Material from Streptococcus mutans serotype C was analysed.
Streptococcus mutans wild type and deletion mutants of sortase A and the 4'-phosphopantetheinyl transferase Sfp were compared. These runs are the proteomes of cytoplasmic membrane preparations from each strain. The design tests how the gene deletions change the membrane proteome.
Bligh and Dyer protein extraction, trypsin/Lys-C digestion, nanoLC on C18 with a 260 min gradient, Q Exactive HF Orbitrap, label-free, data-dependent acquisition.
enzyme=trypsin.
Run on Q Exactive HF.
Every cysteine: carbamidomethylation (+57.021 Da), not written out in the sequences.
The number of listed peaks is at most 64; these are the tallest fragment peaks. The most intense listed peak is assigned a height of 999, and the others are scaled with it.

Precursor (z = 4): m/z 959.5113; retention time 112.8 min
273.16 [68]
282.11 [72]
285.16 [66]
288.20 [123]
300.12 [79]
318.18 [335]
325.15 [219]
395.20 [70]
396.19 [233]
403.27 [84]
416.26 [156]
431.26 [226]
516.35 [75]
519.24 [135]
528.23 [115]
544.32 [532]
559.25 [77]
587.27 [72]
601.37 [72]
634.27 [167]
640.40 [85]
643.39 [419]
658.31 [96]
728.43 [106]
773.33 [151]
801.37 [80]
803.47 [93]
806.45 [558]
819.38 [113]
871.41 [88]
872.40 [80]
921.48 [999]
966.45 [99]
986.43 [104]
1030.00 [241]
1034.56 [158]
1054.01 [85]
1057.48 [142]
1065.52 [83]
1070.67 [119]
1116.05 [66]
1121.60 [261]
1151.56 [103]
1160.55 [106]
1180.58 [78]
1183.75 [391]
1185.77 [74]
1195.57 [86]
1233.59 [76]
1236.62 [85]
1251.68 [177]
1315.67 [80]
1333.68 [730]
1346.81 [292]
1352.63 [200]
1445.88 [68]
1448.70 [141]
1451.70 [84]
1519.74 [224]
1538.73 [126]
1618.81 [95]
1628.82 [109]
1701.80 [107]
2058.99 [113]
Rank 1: GLFLLTTKPVLYVANVDEDKVADPDSIDYVQQIR
Posterior probability: 99%
Share of listed intensity explained: 63%
Cleavages seen: 19 of 33
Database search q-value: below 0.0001
Protein match: Ribosome-binding ATPase YchF (ychF, A0AAX1K1Y5)
Position in protein: 198-231
Ion assignments: 921.48 [y7]; 1333.68 [y11]; 806.45 [y6]; 544.32 [y4]; 643.39 [y5]; 1183.75 [b11]; 318.18 [b3]; 1346.81 [b12]; 1121.60 [y9]; 431.26 [b4]; 1519.74 [y13]; 1251.68 [b23 2+]; 1034.56 [y8]; 416.26 [y3]; 1448.70 [y12]; 288.20 [y2]; 1070.67 [b10]; 528.23 [int. PDSID]; 728.43 [b7-H2O]; 1618.81 [y14]; 1195.57 [y21 2+]; 1236.62 [y10]; 403.27 [a4]; 1315.67 [y11-H2O]; 300.12 [int. PDS]; 282.11 [int. PDS-H2O]; 1445.88 [b13]; 285.16 [int. VAN]